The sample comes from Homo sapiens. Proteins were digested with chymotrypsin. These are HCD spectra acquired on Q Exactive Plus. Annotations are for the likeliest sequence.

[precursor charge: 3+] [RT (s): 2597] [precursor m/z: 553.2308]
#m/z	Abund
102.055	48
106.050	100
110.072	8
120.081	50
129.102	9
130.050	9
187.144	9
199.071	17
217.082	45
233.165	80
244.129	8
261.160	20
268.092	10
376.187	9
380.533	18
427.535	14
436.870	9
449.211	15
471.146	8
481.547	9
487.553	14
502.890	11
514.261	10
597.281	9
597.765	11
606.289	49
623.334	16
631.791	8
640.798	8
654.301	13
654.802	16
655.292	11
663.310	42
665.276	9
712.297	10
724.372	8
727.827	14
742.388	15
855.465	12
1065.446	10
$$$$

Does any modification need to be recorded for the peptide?
Yes, list phosphorylation on S10.

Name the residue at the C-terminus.
Serine (S).

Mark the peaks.
102.055 Imm-E | 106.050 y1 | 110.072 Imm-H | 120.081 Imm-F | 217.082 y2-H2O | 233.165 a2 | 244.129 b4-NH3++ | 261.160 b2 | 376.187 b3 | 514.261 b9++ | 597.765 b10++ | 606.289 b11-H3PO4++ | 623.334 b5-H2O | 663.310 b12-H3PO4++ | 712.297 b12++ | 724.372 b6-H2O | 727.827 b13-H3PO4++ | 742.388 b6 | 855.465 b7

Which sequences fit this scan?
LFDKHTLGDS[+79.9663]DNES
How sure: 0.98